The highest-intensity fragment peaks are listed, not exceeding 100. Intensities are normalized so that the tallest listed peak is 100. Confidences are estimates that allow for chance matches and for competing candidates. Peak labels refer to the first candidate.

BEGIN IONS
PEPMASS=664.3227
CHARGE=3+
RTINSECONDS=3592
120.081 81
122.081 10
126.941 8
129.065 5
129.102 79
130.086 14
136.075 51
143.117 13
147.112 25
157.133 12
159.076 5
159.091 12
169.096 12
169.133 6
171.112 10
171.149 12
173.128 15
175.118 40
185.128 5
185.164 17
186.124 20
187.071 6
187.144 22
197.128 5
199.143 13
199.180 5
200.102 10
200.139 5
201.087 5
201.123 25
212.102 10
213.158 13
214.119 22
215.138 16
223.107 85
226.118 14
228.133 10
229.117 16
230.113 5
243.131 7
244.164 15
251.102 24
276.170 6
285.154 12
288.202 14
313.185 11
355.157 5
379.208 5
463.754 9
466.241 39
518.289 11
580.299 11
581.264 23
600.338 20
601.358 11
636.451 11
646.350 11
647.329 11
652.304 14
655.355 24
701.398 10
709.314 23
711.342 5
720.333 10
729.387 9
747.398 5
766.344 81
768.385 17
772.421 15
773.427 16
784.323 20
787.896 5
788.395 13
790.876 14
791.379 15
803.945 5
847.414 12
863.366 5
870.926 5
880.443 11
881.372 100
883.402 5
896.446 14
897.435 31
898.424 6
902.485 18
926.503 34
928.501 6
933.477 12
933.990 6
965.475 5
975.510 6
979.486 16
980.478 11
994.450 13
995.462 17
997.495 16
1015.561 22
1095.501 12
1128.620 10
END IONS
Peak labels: 120.081 [imm. F], 129.065 [GA internal], 136.075 [imm. Y], 159.076 [AD-CO internal], 175.118 [y1], 187.071 [AD internal], 187.144 [TL-CO internal], 197.128 [TL-H2O internal], 201.123 [LD-CO internal], 212.102 [QT-H2O internal], 215.138 [TL internal], 223.107 [a2], 229.117 [LD internal], 230.113 [QT internal], 243.131 [EL internal], 251.102 [b2], 276.170 [FK internal], 379.208 [y3], 466.241 [y4], 581.264 [y5], 652.304 [y6], 709.314 [y7], 766.344 [y8], 768.385 [b6], 788.395 [y15-H2O^2], 863.366 [y9-H2O], 870.926 [y16^2], 881.372 [y9], 896.446 [b7], 979.486 [b8-H2O], 980.478 [b8-NH3], 994.450 [y10], 997.495 [b8], 1095.501 [y11]
Putative peptide: SYFKELQTLDGGADSGFR
Certainty: 99%
Mods: none
Precursor error: +1.5 ppm
Cleavages seen: 12 of 17
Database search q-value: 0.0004
Neutral mass: 1989.946 Da

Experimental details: The enzyme used for digestion was trypsin. Fragmentation = HCD.